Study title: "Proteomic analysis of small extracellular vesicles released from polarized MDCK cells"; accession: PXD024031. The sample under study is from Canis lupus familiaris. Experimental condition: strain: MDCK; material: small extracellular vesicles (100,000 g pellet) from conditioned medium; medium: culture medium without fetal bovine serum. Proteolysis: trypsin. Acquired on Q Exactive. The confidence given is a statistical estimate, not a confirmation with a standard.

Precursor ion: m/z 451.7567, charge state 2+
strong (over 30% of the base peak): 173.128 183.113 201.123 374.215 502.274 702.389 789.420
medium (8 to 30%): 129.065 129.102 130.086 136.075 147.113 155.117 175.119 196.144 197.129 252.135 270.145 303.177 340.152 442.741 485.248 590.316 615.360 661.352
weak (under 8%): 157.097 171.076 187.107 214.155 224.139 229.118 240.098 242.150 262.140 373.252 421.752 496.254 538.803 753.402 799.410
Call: LSSLQAGAR
Certainty: 99%
Mods: none
Calculated mass: 901.4981 Da
Precursor mass error: +0.8 ppm
Intensity explained: 69%
Backbone bonds with an ion: 7 of 8
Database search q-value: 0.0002
Protein's organism: Canis lupus
Measured neutral mass: 901.499 Da
Peak labels: 129.065 -> internal-AG | 173.128 -> a2 | 175.119 -> y1 | 183.113 -> b2-H2O | 201.123 -> b2 | 214.155 -> internal-LQ-CO | 242.150 -> internal-LQ | 270.145 -> b3-H2O | 303.177 -> y3 | 374.215 -> y4 | 485.248 -> y5-NH3 | 502.274 -> y5 | 615.360 -> y6 | 702.389 -> y7 | 789.420 -> y8